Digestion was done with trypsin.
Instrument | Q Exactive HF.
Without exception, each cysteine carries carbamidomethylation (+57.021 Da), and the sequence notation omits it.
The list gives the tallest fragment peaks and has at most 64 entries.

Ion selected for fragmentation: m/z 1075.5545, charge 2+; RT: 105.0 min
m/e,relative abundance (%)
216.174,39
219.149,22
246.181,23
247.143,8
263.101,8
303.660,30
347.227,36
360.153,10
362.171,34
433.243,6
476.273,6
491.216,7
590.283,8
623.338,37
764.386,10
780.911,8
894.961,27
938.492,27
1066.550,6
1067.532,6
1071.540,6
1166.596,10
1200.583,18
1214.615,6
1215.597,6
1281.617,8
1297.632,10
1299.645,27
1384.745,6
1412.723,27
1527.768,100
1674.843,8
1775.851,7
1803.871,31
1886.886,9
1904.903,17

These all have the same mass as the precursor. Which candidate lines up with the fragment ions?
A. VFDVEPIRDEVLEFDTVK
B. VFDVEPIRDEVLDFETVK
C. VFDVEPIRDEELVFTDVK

B (VFDVEPIRDEVLDFETVK).

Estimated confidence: secure
Labelled peaks: [(219.149, "a2"), (246.181, "y2"), (247.143, "b2"), (263.101, "internal FD"), (347.227, "y3"), (362.171, "b3"), (476.273, "y4"), (590.283, "b5"), (623.338, "y5"), (764.386, "b13 2+"), (780.911, "y13 2+"), (894.961, "y15 2+"), (938.492, "b8-H2O"), (1066.550, "p-H2O 2+"), (1071.540, "b9"), (1200.583, "b10"), (1299.645, "b11"), (1384.745, "a12"), (1412.723, "b12"), (1527.768, "b13"), (1674.843, "b14"), (1803.871, "b15"), (1886.886, "b16-H2O"), (1904.903, "b16")]